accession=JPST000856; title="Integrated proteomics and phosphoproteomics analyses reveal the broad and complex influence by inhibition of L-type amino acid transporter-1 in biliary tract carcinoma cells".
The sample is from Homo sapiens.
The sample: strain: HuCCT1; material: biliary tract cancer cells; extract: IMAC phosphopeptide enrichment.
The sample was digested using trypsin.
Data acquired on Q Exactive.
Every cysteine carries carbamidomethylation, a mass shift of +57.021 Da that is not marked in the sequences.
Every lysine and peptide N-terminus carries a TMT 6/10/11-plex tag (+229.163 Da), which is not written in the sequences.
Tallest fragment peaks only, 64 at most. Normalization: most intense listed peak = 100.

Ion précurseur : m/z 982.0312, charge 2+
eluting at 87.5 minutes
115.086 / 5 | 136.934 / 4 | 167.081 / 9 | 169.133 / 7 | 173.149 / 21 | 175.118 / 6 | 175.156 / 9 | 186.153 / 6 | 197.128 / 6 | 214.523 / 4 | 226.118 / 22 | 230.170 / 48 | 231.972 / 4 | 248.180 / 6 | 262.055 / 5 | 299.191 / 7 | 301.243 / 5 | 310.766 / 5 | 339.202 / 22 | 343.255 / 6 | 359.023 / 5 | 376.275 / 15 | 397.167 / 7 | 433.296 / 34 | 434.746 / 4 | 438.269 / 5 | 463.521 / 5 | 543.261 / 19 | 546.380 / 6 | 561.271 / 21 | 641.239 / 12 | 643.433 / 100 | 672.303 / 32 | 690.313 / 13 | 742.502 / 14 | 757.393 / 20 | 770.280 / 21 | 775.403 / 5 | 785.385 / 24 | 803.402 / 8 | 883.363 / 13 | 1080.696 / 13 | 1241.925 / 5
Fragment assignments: {"376.275": "y1 +K", "433.296": "y2 +G", "546.380": "y3 +I", "643.433": "y4 +P", "742.502": "y5 +V", "1080.696": "y8 +PQL", "397.167": "b1 +S[Phospho]", "641.239": "b3 +ED", "770.280": "b4 +E", "883.363": "b5 +I", "543.261": "b3-98", "672.303": "b4-98", "785.385": "b5-98", "169.133": "internal-VP-28", "197.128": "internal-VP", "226.118": "internal-PQ", "339.202": "internal-IPQ", "438.269": "internal-PQLV", "230.170": "tag ion"}
Suggested sequence: S[Phospho]EDEIPQLVPIGK, 99%
Chemical formula: C79[13C]8H146N17[15N]2O29P; Monoisotopic mass: 1962.0481 Da; Precursor error: -0.1 ppm; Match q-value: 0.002; From protein: Ribosomal L1 domain-containing protein 1 (RSL1D1, O76021); Residues: 361-373; Organism: Homo sapiens; Order taken from the database: E2-D3, P6-L8